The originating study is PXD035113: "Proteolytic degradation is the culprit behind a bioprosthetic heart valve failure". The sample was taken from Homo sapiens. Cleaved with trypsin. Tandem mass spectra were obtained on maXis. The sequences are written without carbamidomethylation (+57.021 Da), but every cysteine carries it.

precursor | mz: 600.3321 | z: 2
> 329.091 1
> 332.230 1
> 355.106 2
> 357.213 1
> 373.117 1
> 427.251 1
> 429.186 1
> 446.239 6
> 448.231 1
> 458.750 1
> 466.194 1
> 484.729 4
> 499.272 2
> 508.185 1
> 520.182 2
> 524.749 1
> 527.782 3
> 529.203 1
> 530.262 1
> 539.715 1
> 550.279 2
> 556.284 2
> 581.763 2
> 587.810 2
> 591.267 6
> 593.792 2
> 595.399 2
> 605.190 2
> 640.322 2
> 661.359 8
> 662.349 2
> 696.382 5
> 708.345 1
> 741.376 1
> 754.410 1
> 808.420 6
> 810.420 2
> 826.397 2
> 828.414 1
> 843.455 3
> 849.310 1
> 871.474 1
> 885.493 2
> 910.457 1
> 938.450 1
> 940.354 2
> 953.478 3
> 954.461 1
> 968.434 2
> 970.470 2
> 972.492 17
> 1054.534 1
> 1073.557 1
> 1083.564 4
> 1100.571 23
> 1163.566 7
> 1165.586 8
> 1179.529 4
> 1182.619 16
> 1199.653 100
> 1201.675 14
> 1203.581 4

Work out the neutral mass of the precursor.
Result 1198.650 Da; calc: (m/z − 1.00728) × 2.

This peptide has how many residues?
Peptide length = 10 residues.

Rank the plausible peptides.
VKEFLHNQGK
Certainty: 99%

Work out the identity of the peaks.
357.213 b3, 446.239 y4, 696.382 y6, 754.410 b6, 843.455 y7, 954.461 y8-H2O, 972.492 y8, 1083.564 y9-NH3, 1100.571 y9, 1199.653 p